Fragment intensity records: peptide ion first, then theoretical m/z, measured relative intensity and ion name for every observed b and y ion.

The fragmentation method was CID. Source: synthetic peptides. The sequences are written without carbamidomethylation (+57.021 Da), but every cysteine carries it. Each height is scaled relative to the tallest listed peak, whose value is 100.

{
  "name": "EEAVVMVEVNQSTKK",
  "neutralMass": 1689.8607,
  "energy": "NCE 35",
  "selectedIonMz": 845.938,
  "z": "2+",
  "mz_array": [259.092, 275.208, 330.130, 376.255, 429.198, 463.287, 467.254, 516.788, 528.266, 582.308, 591.346, 631.842, 659.307, 681.376, 705.389, 716.895, 758.375, 781.416, 804.457, 887.418, 933.500, 986.486, 1032.568, 1100.529, 1163.609, 1228.588, 1262.677, 1315.620, 1361.746, 1416.667, 1432.783, 1544.762, 1561.825],
  "intensity_array": [2, 1, 12, 2, 13, 8, 3, 1, 11, 7, 4, 13, 21, 15, 27, 29, 11, 10, 35, 10, 70, 6, 65, 1, 100, 3, 65, 1, 5, 1, 3, 3, 1],
  "label": ["b2+", "y2+", "b3+", "y3+", "b4+", "y4+", "y8++", "y9++", "b5+", "y10++", "y5+", "y11++", "b6+", "y12++", "y6+", "y13++", "b7+", "y14++", "y7+", "b8+", "y8+", "b9+", "y9+", "b10+", "y10+", "b11+", "y11+", "b12+", "y12+", "b13+", "y13+", "b14+", "y14+"]
}

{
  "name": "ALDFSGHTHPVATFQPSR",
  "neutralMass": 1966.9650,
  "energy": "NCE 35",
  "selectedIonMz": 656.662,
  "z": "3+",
  "mz_array": [244.135, 262.151, 300.155, 359.204, 368.193, 415.196, 447.224, 453.246, 483.725, 487.262, 501.772, 532.251, 534.256, 570.301, 581.786, 591.277, 617.304, 620.825, 634.331, 689.355, 717.865, 728.336, 735.378, 741.362, 761.381, 805.392, 806.416, 829.384, 834.916, 892.429, 897.434, 905.484, 966.443, 1002.537, 1139.596, 1162.564, 1240.643, 1706.828],
  "intensity_array": [2, 2, 13, 10, 1, 3, 3, 2, 7, 11, 45, 9, 5, 7, 22, 5, 24, 10, 15, 8, 15, 9, 33, 3, 39, 9, 49, 3, 25, 100, 7, 6, 27, 10, 2, 1, 1, 1],
  "label": ["y4++", "y2+", "b3+", "y3+", "y6++", "b8++", "b4+", "y8++", "b9++", "y4+", "y9++", "b10++", "b5+", "y10++", "b11++", "b6+", "b12++", "y11++", "y5+", "y12++", "y13++", "b7+", "y6+", "b14++", "y14++", "b15++", "y7+", "b8+", "y15++", "y16++", "b17++", "y8+", "b9+", "y9+", "y10+", "b11+", "y11+", "b16+"]
}

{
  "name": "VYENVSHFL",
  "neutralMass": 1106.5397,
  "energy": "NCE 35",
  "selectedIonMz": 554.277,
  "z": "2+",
  "mz_array": [263.139, 279.170, 358.690, 392.182, 415.196, 416.229, 423.211, 488.730, 503.261, 504.743, 506.225, 602.330, 605.293, 692.325, 716.373, 829.384, 845.415, 976.452, 1008.479],
  "intensity_array": [34, 8, 1, 11, 1, 18, 8, 19, 69, 13, 9, 13, 30, 4, 34, 15, 100, 7, 9],
  "label": ["b2+", "y2+", "y6++", "b3+", "b7++", "y3+", "y7++", "b8++", "y4+", "y8++", "b4+", "y5+", "b5+", "b6+", "y6+", "b7+", "y7+", "b8+", "y8+"]
}

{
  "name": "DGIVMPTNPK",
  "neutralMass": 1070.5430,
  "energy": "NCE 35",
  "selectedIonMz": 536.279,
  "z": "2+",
  "mz_array": [173.056, 244.166, 278.658, 286.140, 344.178, 358.208, 385.208, 393.713, 450.255, 459.256, 516.249, 556.309, 613.301, 687.349, 714.349, 786.418, 828.392, 899.502, 925.445, 956.523],
  "intensity_array": [1, 3, 3, 42, 1, 2, 30, 2, 5, 1, 30, 55, 1, 69, 1, 100, 5, 1, 1, 1],
  "label": ["b2+", "y2+", "y5++", "b3+", "y6++", "y3+", "b4+", "y7++", "y8++", "y4+", "b5+", "y5+", "b6+", "y6+", "b7+", "y7+", "b8+", "y8+", "b9+", "y9+"]
}

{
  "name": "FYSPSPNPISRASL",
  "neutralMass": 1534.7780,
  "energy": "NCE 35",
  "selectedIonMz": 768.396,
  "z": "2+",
  "mz_array": [219.134, 290.171, 311.139, 372.224, 398.171, 429.246, 446.272, 477.772, 495.224, 521.288, 533.304, 569.814, 582.256, 613.330, 623.814, 646.388, 659.333, 679.309, 694.862, 702.849, 743.441, 793.352, 857.484, 890.404, 954.537, 1003.488, 1041.569, 1090.520, 1138.621, 1225.654, 1246.621, 1317.659, 1388.717, 1404.691],
  "intensity_array": [1, 1, 6, 1, 8, 1, 4, 19, 2, 6, 11, 80, 4, 100, 1, 2, 22, 3, 5, 40, 17, 4, 2, 1, 25, 6, 5, 2, 27, 16, 1, 4, 1, 1],
  "label": ["y2+", "y3+", "b2+", "y7++", "b3+", "y8++", "y4+", "y9++", "b4+", "y10++", "y5+", "y11++", "b5+", "y12++", "b11++", "y6+", "b12++", "b6+", "y13++", "b13++", "y7+", "b7+", "y8+", "b8+", "y9+", "b9+", "y10+", "b10+", "y11+", "y12+", "b11+", "b12+", "y13+", "b13+"]
}

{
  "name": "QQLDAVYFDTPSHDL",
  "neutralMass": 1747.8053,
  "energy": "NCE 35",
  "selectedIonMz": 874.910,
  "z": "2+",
  "mz_array": [247.129, 257.124, 370.208, 384.188, 471.220, 485.235, 556.273, 568.273, 597.277, 655.341, 669.320, 690.309, 746.851, 751.849, 784.347, 809.363, 818.404, 931.416, 965.473, 1080.500, 1094.479, 1181.547, 1193.547, 1264.584, 1278.600, 1365.632, 1379.611, 1492.695, 1502.691, 1617.718, 1620.754],
  "intensity_array": [1, 1, 2, 5, 3, 1, 2, 42, 1, 9, 41, 1, 1, 1, 30, 8, 8, 54, 5, 8, 100, 8, 19, 13, 1, 1, 9, 9, 1, 1, 1],
  "label": ["y2+", "b2+", "b3+", "y3+", "y4+", "b4+", "b5+", "y5+", "y10++", "b6+", "y6+", "y12++", "y13++", "b13++", "y7+", "b14++", "b7+", "y8+", "b8+", "b9+", "y9+", "b10+", "y10+", "y11+", "b11+", "b12+", "y12+", "y13+", "b13+", "b14+", "y14+"]
}

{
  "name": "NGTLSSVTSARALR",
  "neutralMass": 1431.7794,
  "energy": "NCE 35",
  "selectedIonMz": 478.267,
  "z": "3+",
  "mz_array": [172.072, 175.119, 180.124, 258.174, 273.119, 288.203, 293.693, 337.209, 359.240, 386.203, 387.733, 437.267, 480.783, 515.341, 524.299, 537.781, 560.267, 573.299, 580.841, 586.378, 629.841, 631.365, 659.875, 673.410, 760.384, 774.458, 960.559, 1145.591],
  "intensity_array": [5, 2, 1, 1, 10, 1, 2, 8, 1, 8, 12, 5, 3, 3, 41, 1, 2, 2, 100, 2, 1, 31, 12, 1, 1, 1, 1, 1],
  "label": ["b2+", "y1+", "y3++", "y4++", "b3+", "y2+", "y5++", "y6++", "y3+", "b4+", "y7++", "y8++", "y9++", "y4+", "y10++", "b11++", "b6+", "b12++", "y11++", "y5+", "b13++", "y12++", "y13++", "y6+", "b8+", "y7+", "y9+", "b12+"]
}

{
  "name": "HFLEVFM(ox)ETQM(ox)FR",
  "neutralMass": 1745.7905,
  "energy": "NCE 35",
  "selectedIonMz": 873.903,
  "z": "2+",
  "mz_array": [285.135, 322.187, 387.203, 398.219, 414.189, 460.720, 469.223, 525.242, 527.261, 561.241, 575.766, 597.281, 626.330, 639.795, 675.297, 698.329, 713.312, 731.839, 773.398, 805.373, 827.372, 920.433, 974.407, 1049.476, 1121.475, 1150.524, 1220.544, 1278.582, 1349.586, 1425.618, 1462.671, 1572.686, 1609.739],
  "intensity_array": [41, 9, 4, 11, 1, 2, 41, 7, 33, 1, 1, 100, 61, 3, 2, 34, 5, 6, 31, 19, 33, 13, 27, 16, 89, 14, 45, 11, 42, 12, 78, 11, 8],
  "label": ["b2+", "y2+", "b6++", "b3+", "y6++", "b7++", "y3+", "b8++", "b4+", "y8++", "b9++", "y4+", "b5+", "b10++", "y10++", "y5+", "b11++", "y11++", "b6+", "y12++", "y6+", "b7+", "y7+", "b8+", "y8+", "b9+", "y9+", "b10+", "y10+", "b11+", "y11+", "b12+", "y12+"]
}

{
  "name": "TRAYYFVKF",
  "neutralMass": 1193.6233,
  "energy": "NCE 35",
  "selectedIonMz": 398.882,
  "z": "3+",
  "mz_array": [165.100, 166.086, 197.128, 246.632, 258.156, 270.663, 294.181, 328.164, 329.193, 352.194, 393.250, 433.726, 451.232, 469.245, 492.257, 515.279, 540.318, 547.295, 655.320, 703.381, 802.388, 901.457],
  "intensity_array": [1, 100, 3, 1, 1, 27, 22, 26, 2, 13, 26, 1, 2, 1, 16, 54, 36, 2, 11, 2, 1, 1],
  "label": ["b3++", "y1+", "y3++", "b4++", "b2+", "y4++", "y2+", "b5++", "b3+", "y5++", "y3+", "y6++", "b7++", "y7++", "b4+", "b8++", "y4+", "y8++", "b5+", "y5+", "b6+", "b7+"]
}

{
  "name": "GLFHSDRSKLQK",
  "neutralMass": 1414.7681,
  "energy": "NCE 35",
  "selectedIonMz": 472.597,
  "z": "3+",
  "mz_array": [138.089, 147.113, 171.113, 228.124, 275.171, 302.195, 318.181, 329.153, 380.245, 388.255, 407.204, 437.759, 450.720, 455.240, 481.275, 514.767, 516.350, 549.804, 571.309, 603.382, 623.339, 635.339, 657.299, 679.881, 759.484, 813.400, 874.510, 900.432, 961.543, 1028.527, 1098.601, 1141.611],
  "intensity_array": [1, 3, 10, 1, 1, 1, 4, 1, 14, 3, 5, 5, 5, 33, 30, 6, 1, 68, 9, 3, 100, 36, 8, 1, 2, 1, 1, 1, 1, 1, 1, 1],
  "label": ["y2++", "y1+", "b2+", "b4++", "y2+", "y5++", "b3+", "b6++", "y6++", "y3+", "b7++", "y7++", "b8++", "b4+", "y8++", "b9++", "y4+", "y9++", "b10++", "y5+", "y10++", "b11++", "b6+", "y11++", "y6+", "b7+", "y7+", "b8+", "y8+", "b9+", "y9+", "b10+"]
}

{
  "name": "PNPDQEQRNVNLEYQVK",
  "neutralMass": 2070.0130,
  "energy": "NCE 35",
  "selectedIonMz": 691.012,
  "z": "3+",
  "mz_array": [212.103, 246.181, 269.155, 309.156, 333.676, 374.240, 390.219, 424.183, 447.240, 483.225, 537.303, 540.247, 552.241, 589.781, 631.846, 646.803, 695.875, 703.345, 760.397, 767.866, 779.430, 809.342, 824.426, 849.398, 881.940, 893.473, 913.427, 962.961, 965.444, 987.487, 1079.486, 1106.584, 1178.555, 1262.685, 1292.598, 1390.744, 1405.682, 1519.786, 1534.724],
  "intensity_array": [39, 2, 3, 3, 2, 3, 2, 10, 4, 5, 36, 14, 8, 28, 24, 18, 4, 7, 18, 19, 19, 6, 100, 4, 32, 51, 23, 18, 5, 57, 5, 7, 5, 1, 1, 1, 2, 1, 1],
  "label": ["b2+", "y2+", "y4++", "b3+", "y5++", "y3+", "y6++", "b4+", "y7++", "b8++", "y4+", "b9++", "b5+", "b10++", "y10++", "b11++", "y11++", "b12++", "y12++", "b13++", "y6+", "b7+", "y13++", "b14++", "y14++", "y7+", "b15++", "b16++", "b8+", "y16++", "b9+", "y9+", "b10+", "y10+", "b11+", "y11+", "b12+", "y12+", "b13+"]
}

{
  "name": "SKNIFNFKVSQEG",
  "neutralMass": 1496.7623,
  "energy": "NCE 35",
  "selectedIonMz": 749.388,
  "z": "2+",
  "mz_array": [216.134, 324.172, 330.177, 333.140, 420.173, 426.224, 443.261, 490.272, 519.241, 528.261, 539.806, 583.322, 590.330, 647.336, 647.351, 704.373, 705.872, 711.872, 794.404, 851.441, 908.447, 979.536, 1055.516, 1078.604, 1165.636, 1168.600, 1282.643, 1293.695, 1422.738],
  "intensity_array": [7, 1, 8, 4, 8, 13, 22, 2, 7, 1, 2, 3, 25, 62, 62, 18, 13, 49, 32, 31, 58, 23, 100, 46, 16, 27, 47, 4, 1],
  "label": ["b2+", "y6++", "b3+", "y3+", "y4+", "b7++", "b4+", "b8++", "y5+", "y9++", "b9++", "b10++", "b5+", "y6+", "b11++", "b6+", "y12++", "b12++", "y7+", "b7+", "y8+", "b8+", "y9+", "b9+", "b10+", "y10+", "y11+", "b11+", "b12+"]
}

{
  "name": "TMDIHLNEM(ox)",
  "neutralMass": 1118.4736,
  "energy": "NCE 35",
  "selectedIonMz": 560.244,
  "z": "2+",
  "mz_array": [166.053, 233.095, 295.096, 330.145, 348.122, 356.178, 386.687, 409.139, 413.200, 444.200, 461.206, 477.721, 522.223, 598.265, 659.282, 711.349, 772.366, 825.392, 887.393, 954.435, 1018.433],
  "intensity_array": [35, 58, 32, 3, 36, 1, 3, 30, 2, 8, 14, 14, 28, 27, 30, 37, 20, 36, 100, 39, 1],
  "label": ["y1+", "b2+", "y2+", "y5++", "b3+", "b6++", "y6++", "y3+", "b7++", "y7++", "b4+", "b8++", "y4+", "b5+", "y5+", "b6+", "y6+", "b7+", "y7+", "b8+", "y8+"]
}